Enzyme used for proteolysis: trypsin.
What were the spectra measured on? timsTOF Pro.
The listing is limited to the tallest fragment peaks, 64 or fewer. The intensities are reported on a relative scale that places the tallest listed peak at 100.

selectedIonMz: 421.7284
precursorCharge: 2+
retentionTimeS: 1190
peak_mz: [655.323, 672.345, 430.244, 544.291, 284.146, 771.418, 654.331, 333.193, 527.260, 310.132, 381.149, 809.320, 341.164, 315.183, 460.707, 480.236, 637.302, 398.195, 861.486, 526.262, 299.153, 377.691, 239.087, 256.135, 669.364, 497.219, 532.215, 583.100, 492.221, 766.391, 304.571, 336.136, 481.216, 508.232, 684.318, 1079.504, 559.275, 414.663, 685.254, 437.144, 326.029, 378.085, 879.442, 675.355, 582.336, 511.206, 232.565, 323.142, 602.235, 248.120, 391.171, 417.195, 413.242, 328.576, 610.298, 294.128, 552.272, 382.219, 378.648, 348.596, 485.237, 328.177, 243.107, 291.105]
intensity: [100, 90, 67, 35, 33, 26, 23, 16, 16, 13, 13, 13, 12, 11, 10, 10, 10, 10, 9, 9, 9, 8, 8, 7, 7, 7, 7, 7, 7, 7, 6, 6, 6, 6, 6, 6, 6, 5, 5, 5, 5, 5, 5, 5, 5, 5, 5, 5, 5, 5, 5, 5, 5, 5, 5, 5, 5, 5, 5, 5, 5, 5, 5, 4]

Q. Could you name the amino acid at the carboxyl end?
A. That is lysine (K).

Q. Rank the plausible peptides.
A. AVQNPWK (0.99)

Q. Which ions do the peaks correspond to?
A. 243.107 (internal QN), 315.183 (y2-H2O+), 333.193 (y2+), 377.691 (y6-NH3++), 430.244 (y3+), 527.260 (y4-NH3+), 544.291 (y4+), 655.323 (y5-NH3+), 672.345 (y5+), 771.418 (y6+)

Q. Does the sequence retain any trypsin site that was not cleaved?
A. No site was missed.

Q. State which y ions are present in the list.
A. y2, y3, y4, y5 and y6.

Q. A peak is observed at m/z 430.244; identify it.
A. That peak, m/z 430.244, is y3+: the last 3 residues (PWK), charge 1+.

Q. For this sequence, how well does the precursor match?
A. Expected m/z 421.7296; deviation -2.8 ppm.